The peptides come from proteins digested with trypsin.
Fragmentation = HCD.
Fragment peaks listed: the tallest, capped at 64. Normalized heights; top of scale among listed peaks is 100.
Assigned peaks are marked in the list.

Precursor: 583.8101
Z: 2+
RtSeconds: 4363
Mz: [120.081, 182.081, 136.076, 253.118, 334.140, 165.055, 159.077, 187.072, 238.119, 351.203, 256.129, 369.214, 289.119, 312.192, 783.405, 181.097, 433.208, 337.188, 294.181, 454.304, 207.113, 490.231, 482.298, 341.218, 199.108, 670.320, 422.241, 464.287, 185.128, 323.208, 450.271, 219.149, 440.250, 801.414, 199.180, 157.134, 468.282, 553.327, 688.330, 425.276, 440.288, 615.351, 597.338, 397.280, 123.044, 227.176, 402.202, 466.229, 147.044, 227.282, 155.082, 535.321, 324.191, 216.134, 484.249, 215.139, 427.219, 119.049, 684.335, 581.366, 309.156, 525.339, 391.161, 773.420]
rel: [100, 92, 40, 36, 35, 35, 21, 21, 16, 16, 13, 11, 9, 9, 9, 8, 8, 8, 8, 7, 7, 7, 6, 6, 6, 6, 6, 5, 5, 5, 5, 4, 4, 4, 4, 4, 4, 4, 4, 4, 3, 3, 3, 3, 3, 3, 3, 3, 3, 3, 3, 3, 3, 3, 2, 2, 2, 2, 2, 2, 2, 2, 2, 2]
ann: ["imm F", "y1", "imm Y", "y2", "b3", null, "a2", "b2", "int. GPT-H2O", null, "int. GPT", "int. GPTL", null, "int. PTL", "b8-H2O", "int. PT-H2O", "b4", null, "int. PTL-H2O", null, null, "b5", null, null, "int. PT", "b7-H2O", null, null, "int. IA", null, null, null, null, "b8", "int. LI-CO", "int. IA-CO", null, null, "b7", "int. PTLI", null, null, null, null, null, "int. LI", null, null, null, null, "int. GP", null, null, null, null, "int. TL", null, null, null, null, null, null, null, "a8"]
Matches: {"DAFVGPTLIAY": 0.99}
Share of listed intensity explained: 72%
Neutral mass: 1165.606 Da